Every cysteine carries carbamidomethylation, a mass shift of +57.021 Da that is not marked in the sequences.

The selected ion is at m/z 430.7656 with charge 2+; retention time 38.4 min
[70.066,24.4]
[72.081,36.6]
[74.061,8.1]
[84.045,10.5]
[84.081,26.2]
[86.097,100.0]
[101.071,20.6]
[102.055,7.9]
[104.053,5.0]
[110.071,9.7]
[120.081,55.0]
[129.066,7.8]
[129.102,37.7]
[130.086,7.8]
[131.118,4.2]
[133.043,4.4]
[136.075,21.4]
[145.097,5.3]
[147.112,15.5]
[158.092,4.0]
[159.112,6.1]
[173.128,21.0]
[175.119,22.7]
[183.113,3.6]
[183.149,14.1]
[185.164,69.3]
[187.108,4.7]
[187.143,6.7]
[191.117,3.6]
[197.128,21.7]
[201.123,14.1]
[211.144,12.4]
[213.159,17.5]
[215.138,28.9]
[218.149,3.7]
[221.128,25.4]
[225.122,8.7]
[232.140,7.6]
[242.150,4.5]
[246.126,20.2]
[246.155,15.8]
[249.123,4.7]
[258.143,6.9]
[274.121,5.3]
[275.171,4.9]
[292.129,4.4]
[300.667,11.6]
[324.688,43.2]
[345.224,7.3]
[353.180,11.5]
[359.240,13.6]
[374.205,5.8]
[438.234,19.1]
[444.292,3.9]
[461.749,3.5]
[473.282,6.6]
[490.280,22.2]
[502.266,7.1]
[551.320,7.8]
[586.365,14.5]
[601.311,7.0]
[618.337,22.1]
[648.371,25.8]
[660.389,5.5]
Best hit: LVPLYQK
Certainty: very high
Molecular formula: C42H69N9O10; Monoisotopic mass: 859.5167 Da; Error: -0.1 ppm; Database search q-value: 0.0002; Source protein: Ubiquitin carboxyl-terminal hydrolase (100113979, A0A7M7GH14); Location: 290-296; Organism: Nasonia vitripennis
Assignments:
147.112,y1
275.171,y2
438.234,y3
551.320,y4
648.371,y5
324.688,y5^2+
213.159,b2
586.365,b5
129.102,y1-H2O
130.086,y1-NH3
258.143,y2-NH3
185.164,a2
183.149,PL-CO internal
197.128,VP internal
211.144,PL internal
292.129,YQ internal
374.205,PLY internal
502.266,PLYQ internal
70.066,imm(P)
72.081,imm(V)
84.045,imm(Q-NH3)
84.081,imm(K-NH3)
86.097,imm(L/I)
101.071,imm(Q)
136.075,imm(Y)

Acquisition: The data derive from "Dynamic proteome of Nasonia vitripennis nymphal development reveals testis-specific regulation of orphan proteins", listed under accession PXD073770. The sample was sourced from Nasonia vitripennis. Digested with trypsin. The instrument was Q Exactive HF.